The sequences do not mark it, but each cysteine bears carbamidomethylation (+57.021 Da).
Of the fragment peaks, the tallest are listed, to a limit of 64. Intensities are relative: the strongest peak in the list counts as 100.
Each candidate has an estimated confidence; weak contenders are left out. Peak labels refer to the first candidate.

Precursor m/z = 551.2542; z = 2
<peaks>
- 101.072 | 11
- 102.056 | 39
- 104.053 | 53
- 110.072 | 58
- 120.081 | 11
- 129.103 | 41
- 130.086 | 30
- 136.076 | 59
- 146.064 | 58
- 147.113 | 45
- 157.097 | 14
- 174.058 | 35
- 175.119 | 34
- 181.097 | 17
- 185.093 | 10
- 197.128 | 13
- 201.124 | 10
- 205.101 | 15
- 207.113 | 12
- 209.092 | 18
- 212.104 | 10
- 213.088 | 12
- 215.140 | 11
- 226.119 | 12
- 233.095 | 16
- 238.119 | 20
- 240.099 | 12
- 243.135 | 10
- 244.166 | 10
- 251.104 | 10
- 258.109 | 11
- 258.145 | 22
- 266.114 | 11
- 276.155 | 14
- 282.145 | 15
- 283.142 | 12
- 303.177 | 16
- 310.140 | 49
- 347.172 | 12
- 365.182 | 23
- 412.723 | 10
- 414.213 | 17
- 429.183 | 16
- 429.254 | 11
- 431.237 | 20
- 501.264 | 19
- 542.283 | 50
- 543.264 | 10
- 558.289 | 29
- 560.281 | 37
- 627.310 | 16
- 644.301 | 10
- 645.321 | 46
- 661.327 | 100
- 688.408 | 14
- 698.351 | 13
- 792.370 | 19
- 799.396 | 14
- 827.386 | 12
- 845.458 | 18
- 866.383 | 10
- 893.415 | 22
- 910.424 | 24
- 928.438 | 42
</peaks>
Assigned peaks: y_1 (175.119), y_2 (303.177), y_3 (431.237), y_4 (560.281), y_5 (661.327), y_6 (792.370), y_7 (893.415), b_2 (209.092), b_3 (310.140), y_3-NH3 (414.213), y_5-NH3 (644.301), a_2 (181.097), a_3 (282.145), imm. Q (101.072), imm. E (102.056), imm. M (104.053)
Assignment: [Gln->pyro-Glu]-QPTMTEQQR (prob. 0.99)
PTMs: cyclisation to pyroglutamate on the N-terminus | Chemical formula: C44H72N14O17S | Organism: Gallus gallus | Observed mass: 1100.494 Da | Order not fixed by the main ion series: Q1-P2

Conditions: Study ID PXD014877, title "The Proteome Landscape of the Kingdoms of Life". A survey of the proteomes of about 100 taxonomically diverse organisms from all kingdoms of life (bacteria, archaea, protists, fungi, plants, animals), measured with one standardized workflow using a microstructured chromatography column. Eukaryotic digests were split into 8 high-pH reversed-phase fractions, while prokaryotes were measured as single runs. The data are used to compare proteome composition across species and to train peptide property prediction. The sample: organism: Gallus gallus; fraction: high-pH fraction 7. Proteolytic enzyme: trypsin. Instrument and fragmentation method: Q Exactive, HCD.